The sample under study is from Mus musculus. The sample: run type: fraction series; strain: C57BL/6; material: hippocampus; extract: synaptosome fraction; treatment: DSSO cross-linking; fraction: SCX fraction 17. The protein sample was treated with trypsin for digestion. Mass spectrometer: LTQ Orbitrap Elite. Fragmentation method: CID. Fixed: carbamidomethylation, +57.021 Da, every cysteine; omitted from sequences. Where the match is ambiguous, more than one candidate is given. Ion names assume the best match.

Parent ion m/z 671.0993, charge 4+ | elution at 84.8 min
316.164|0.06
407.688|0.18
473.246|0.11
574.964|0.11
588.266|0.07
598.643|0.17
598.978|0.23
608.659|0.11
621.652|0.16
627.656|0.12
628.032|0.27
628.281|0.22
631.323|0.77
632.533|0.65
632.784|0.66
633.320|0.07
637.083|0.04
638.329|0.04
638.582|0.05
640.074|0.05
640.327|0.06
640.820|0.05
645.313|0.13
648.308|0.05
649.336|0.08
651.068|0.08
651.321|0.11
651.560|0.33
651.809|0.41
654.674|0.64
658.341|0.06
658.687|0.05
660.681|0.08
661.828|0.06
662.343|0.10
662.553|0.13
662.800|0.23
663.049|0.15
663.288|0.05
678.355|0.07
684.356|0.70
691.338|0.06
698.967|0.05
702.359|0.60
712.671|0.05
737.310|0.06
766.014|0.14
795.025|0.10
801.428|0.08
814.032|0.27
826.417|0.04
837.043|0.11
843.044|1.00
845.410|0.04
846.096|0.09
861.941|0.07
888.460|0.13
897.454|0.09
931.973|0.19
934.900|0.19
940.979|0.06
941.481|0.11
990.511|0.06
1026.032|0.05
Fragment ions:
631.323	y(6)+
316.164	y(6)++
702.359	y(7)+
801.428	y(8)+
888.460	y(9)+
691.338	b(5)+
845.410	b(7)+
826.417	b(15)++
861.941	b(16)++
574.964	b(16)+++
897.454	b(17)++
598.643	b(17)+++
940.979	b(18)++
627.656	b(18)+++
990.511	b(19)++
660.681	b(19)+++
1026.032	b(20)++
684.356	b(20)+++
941.481	y(10)-H2O+
931.973	b(18)-H2O++
598.978	b(17)+++ M+1
Likeliest peptide: YRLEEPGPEGKPLGQAASVAPGCGLK 0.90
Formula: C117H189N33O37S
Calculated mass: 2680.3643 Da
Mass error: +1.4 ppm
Explained intensity: 34%
Backbone bonds with an ion: 8 of 25
Protein: Protein KIBRA (Wwc1, Q5SXA9)
Taxon: Mus musculus
Measured neutral mass: 2680.368 Da